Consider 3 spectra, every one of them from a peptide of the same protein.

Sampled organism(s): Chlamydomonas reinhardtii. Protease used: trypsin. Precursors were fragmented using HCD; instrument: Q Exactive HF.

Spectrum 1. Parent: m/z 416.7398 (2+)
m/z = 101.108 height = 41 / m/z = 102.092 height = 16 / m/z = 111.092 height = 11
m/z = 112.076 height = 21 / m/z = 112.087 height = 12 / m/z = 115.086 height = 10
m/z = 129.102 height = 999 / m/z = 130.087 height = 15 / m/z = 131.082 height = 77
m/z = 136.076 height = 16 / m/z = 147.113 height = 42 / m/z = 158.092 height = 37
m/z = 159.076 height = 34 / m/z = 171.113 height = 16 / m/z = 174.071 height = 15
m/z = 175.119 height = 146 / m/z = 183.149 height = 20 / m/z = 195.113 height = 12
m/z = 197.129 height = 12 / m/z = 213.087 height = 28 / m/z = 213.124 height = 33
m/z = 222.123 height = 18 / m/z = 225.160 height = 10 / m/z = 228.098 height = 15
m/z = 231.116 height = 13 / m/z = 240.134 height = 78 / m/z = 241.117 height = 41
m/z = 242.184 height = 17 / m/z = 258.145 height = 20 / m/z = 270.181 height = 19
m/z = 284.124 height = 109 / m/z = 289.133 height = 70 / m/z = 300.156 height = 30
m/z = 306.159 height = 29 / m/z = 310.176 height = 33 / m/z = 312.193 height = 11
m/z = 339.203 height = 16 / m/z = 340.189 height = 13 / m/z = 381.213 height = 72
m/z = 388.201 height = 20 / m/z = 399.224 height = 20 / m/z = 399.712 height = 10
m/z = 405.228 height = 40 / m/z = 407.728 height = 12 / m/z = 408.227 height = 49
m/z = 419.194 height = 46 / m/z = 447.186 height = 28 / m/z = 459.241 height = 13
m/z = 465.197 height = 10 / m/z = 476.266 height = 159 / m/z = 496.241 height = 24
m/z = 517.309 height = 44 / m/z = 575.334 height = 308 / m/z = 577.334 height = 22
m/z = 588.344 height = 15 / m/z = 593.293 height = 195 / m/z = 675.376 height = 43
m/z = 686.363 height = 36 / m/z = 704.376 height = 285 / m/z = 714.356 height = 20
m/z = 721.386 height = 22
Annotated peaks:
175.12	y1
306.16	y2
405.23	y3
476.27	y4
575.33	y5
704.38	y6
258.15	b2
158.09	y1-NH3
289.13	y2-NH3
388.20	y3-NH3
459.24	y4-NH3
686.36	y6-H2O
240.13	b2-H2O
241.12	b2-NH3
339.20	b3-H2O
340.19	b3-NH3
101.11	a1
408.23	precursor-NH3++
270.18	internal-VAV
300.16	internal-EVA
399.22	internal-EVAV
112.09	Imm-R-NH3
Plausible peptides: {"KEVAVMR": "high"}

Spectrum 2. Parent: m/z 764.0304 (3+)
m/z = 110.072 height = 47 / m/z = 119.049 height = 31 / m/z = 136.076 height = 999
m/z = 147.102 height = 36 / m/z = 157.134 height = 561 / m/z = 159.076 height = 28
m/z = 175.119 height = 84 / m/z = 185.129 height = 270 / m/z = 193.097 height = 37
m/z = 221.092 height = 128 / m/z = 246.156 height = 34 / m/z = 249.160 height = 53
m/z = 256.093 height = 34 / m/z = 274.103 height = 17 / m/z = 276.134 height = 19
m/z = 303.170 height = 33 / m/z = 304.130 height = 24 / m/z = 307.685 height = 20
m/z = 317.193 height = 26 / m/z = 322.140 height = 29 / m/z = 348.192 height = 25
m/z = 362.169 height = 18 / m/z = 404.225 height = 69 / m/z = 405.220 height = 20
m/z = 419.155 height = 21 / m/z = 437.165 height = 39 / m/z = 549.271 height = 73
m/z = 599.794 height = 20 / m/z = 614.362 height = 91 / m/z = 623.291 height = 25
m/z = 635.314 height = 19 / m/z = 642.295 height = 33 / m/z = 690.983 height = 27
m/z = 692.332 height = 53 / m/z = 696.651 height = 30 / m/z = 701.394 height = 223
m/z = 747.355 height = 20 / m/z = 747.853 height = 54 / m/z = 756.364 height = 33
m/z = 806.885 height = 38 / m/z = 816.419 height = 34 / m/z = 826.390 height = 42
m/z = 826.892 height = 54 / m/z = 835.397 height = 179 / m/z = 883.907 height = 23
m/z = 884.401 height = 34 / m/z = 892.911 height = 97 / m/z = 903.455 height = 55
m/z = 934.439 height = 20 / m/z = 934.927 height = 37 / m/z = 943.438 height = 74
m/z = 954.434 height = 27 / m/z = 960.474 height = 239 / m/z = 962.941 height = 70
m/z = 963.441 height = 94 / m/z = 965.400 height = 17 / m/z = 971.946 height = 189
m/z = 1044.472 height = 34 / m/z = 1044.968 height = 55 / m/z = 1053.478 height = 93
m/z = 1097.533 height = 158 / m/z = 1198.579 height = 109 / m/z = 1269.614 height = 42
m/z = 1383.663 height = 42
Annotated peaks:
175.12	y1
246.16	y2
317.19	y3
404.23	y4
614.36	y6
307.69	y6++
701.39	y7
816.42	y8
903.46	y9
960.47	y10
1097.53	y11
549.27	y11++
1198.58	y12
599.79	y12++
1269.61	y13
635.31	y13++
1383.66	y14
692.33	y14++
756.36	y15++
806.89	y16++
835.40	y17++
892.91	y18++
943.44	y19++
971.95	y20++
1053.48	y21++
185.13	b2
348.19	b3
747.36	y15-H2O++
747.85	y15-NH3++
826.39	y17-H2O++
826.89	y17-NH3++
883.91	y18-H2O++
884.40	y18-NH3++
934.44	y19-H2O++
962.94	y20-H2O++
963.44	y20-NH3++
1044.47	y21-H2O++
1044.97	y21-NH3++
934.93	b19-H2O++
157.13	a2
159.08	internal-GT
193.10	internal-YG-CO
221.09	internal-YG
256.09	internal-GTD-H2O
274.10	internal-GTD
304.13	internal-YGT-H2O
322.14	internal-YGT
437.17	internal-YGTD
110.07	Imm-H
136.08	Imm-Y
Plausible peptides: {"ALYGTDGTQNATHGSDSPISAAR": "high"}

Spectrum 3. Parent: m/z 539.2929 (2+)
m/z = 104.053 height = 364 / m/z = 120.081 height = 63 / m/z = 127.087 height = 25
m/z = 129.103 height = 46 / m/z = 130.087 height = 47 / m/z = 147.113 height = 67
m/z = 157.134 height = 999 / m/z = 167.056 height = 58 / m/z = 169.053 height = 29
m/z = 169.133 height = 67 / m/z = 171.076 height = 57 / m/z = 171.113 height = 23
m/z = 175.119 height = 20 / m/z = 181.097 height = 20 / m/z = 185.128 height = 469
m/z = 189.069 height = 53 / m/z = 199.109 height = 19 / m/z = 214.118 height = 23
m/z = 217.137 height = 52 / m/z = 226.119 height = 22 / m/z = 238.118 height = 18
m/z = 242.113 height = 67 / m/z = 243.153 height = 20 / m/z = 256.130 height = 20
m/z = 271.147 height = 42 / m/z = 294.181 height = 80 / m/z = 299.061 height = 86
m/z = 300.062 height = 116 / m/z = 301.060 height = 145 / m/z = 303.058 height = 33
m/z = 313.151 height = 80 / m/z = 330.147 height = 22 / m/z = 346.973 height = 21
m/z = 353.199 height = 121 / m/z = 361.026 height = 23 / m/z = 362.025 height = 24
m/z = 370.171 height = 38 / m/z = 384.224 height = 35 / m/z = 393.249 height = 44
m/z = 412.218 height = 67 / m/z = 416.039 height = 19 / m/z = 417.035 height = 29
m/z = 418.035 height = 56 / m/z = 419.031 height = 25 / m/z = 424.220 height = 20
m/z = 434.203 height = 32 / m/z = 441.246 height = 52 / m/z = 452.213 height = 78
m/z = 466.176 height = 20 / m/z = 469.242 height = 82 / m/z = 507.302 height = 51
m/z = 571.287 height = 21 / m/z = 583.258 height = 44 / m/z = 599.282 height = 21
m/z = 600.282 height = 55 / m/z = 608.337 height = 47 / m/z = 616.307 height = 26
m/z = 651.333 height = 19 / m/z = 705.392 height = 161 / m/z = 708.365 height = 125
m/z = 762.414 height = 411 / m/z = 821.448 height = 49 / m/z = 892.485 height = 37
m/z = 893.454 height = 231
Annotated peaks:
147.11	y1
294.18	y2
393.25	y3
608.34	y5
705.39	y6
353.20	y6++
762.41	y7
893.45	y8
185.13	b2
571.29	b6
129.10	y1-H2O
130.09	y1-NH3
157.13	a2
171.11	internal-PT-CO
181.10	internal-PT-H2O
189.07	internal-MG
199.11	internal-PT
214.12	internal-NV
238.12	internal-GPT-H2O
256.13	internal-GPT
313.15	internal-PTN
370.17	internal-GPTN
412.22	internal-PTNV
104.05	Imm-M
120.08	Imm-F
Plausible peptides: {"ALMGPTNVFK": "high"}

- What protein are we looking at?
  Nucleoside diphosphate kinase 6 (CHLRE_16g654300v5, Q69B19).

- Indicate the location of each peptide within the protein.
  ALMGPTNVFK (89-98), ALYGTDGTQNATHGSDSPISAAR (109-131), KEVAVMR (380-386).

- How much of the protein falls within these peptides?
  40 of its 586 residues (7%).